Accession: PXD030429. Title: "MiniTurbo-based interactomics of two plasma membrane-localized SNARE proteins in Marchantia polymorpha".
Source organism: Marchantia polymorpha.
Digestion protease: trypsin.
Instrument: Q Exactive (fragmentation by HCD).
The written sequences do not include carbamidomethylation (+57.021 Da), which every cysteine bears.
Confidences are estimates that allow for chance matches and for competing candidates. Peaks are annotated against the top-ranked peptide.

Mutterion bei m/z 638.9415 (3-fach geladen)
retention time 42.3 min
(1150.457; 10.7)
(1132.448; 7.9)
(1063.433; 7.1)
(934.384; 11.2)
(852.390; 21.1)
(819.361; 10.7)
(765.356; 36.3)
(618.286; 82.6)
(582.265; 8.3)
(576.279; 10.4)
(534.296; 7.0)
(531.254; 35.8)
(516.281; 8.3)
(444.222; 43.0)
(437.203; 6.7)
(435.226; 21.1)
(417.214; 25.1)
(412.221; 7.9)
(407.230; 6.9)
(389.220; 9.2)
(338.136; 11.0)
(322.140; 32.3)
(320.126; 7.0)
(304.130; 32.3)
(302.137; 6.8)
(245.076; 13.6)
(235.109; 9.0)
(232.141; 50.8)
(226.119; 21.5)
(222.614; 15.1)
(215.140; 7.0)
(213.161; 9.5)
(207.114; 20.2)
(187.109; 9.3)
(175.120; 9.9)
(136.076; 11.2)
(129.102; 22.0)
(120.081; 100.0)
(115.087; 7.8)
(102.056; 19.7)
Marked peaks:
mz,ion
175.120,y1 +R
232.141,y2 +G
444.222,y4 +PD
222.614,y4++
531.254,y5 +S
618.286,y6 +S
765.356,y7 +F
852.390,y8 +S
576.279,b5
819.361,b8 +AGD
934.384,b9 +D
1063.433,b10 +E
1150.457,b11 +S
226.119,b2-NH3
1132.448,b11-H2O
207.114,internal-SF-CO
235.109,internal-SF
245.076,internal-DE
304.130,internal-SFS-H2O
322.140,internal-SFS
102.056,immonium E
120.081,immonium F
Possible peptides:
* KNFGEAGDDESFSSPDGR (0.99)
Monoisotopic mass: 1913.8028 Da | Error: -0.0 ppm | Share of listed intensity explained: 76% | Bond coverage: 10 of 17 | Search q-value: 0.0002 | Measured neutral mass: 1913.803 Da | Residues whose order the peaks leave open: K1-E5, A6-D8, P15-D16